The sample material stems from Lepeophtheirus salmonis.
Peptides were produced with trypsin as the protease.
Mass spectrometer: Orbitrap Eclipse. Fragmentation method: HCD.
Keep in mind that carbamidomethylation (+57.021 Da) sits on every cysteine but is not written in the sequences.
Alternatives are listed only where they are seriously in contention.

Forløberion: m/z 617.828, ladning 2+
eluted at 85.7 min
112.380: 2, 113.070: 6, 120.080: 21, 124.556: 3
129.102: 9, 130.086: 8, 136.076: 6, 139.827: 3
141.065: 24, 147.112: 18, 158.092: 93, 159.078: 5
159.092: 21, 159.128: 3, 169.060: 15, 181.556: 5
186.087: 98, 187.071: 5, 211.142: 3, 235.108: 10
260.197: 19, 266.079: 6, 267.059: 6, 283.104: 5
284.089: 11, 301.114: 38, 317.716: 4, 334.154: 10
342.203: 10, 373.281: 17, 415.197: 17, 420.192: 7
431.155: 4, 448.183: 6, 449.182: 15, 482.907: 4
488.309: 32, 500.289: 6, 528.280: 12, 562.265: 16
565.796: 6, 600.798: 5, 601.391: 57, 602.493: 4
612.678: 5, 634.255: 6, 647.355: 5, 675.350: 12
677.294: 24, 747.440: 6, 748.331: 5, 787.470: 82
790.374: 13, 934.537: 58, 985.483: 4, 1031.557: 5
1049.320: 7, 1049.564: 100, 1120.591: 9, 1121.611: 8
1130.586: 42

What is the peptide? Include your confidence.
NADFWIDIIK
Certainty: almost certain

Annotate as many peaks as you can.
[(120.080, "imm. F"), (129.102, "y1-H2O"), (130.086, "y1-NH3"), (147.112, "y1"), (158.092, "a2"), (159.092, "imm. W"), (169.060, "b2-NH3"), (186.087, "b2"), (187.071, "int AD"), (260.197, "y2"), (283.104, "b3-H2O"), (284.089, "b3-NH3"), (301.114, "b3"), (334.154, "int FW"), (342.203, "int IDI"), (373.281, "y3"), (415.197, "int WID"), (431.155, "b4-NH3"), (448.183, "b4"), (449.182, "int DFW"), (488.309, "y4"), (528.280, "int WIDI"), (562.265, "int DFWI"), (601.391, "y5"), (634.255, "b5"), (787.470, "y6"), (934.537, "y7"), (1031.557, "y8-H2O"), (1049.564, "y8"), (1120.591, "y9")]

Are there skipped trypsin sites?
It has none.

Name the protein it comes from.
Uncharacterized protein C05D11.1like [Bombus terrestris] (A0A0K2TJ68), residues 465 to 474 (shared; other genes: 2).